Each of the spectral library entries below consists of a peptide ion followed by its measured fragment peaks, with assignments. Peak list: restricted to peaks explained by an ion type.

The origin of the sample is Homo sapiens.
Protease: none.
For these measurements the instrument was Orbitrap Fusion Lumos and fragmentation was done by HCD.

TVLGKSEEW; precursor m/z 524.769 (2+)
173.128;999 (a2)
848.415;805 (y7)
201.123;308 (b2)
735.331;231 (y6)
205.097;95 (y1)
830.403;69 (y7-18)
678.311;53 (y5)
159.092;50 (immonium W)
844.438;45 (b8)
186.124;39 (GK internal)
189.087;38 (SE-28 internal)
316.129;34 (y2-18)
183.113;33 (b2-18)
299.208;30 (LGK internal)
346.125;29 (SEE internal)
217.082;29 (SE internal)
Match confidence: 0.98

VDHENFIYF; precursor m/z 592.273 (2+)
136.076;999 (immonium Y)
742.315;833 (b6)
120.081;451 (immonium F)
329.149;360 (y2)
166.086;346 (y1)
855.400;317 (b7)
595.246;176 (b5)
714.319;137 (a6)
352.162;109 (b3)
481.203;86 (b4)
187.107;84 (a2)
233.164;82 (FI-28 internal)
110.071;78 (immonium H)
1018.463;65 (b8)
827.409;60 (a7)
838.378;55 (b7-17)
725.291;54 (b6-17)
724.306;45 (b6-18)
371.661;39 (b6^2+)
261.159;38 (FI internal)
496.180;36 (DHEN internal)
Match confidence: 0.99